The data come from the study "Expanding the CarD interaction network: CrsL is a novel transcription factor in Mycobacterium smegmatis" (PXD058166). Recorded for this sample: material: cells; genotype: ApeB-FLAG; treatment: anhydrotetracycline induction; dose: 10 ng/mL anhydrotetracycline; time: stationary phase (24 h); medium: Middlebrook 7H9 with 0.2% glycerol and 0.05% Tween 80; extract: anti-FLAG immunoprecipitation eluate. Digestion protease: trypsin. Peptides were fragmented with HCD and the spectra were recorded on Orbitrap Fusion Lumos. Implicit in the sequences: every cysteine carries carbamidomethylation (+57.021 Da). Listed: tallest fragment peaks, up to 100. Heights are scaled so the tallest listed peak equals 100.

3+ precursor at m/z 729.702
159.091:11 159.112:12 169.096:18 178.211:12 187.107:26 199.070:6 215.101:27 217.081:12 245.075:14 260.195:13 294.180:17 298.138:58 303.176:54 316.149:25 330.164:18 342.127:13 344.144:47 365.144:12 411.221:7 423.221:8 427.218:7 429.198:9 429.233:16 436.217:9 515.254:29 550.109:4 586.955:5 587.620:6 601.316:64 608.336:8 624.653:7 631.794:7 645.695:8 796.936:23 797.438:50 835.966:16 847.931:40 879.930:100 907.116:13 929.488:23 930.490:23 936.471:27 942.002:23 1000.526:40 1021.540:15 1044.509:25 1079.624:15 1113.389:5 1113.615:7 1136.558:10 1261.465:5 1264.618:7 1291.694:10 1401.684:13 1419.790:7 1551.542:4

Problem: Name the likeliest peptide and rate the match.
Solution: VSELPIM[Oxidation]HQDWLNGKEFK
Posterior probability: 0.95
Competing matches: -

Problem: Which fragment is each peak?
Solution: imm W at 159.091, a2+ at 159.112, b2-H2O+ at 169.096, b2+ at 187.107, y2+ at 294.180, b3-H2O+ at 298.138, b3+ at 316.149, internal SEL at 330.164, b4-H2O+ at 411.221, y3+ at 423.221, internal SELP at 427.218, b4+ at 429.233, y5+ at 608.336, y15+++ at 624.653, y14-CH4SO++ at 847.931, y14++ at 879.930, y15++ at 936.471, y8+ at 1021.540, y17++ at 1044.509, y9+ at 1136.558, y10+ at 1264.618, y11+ at 1401.684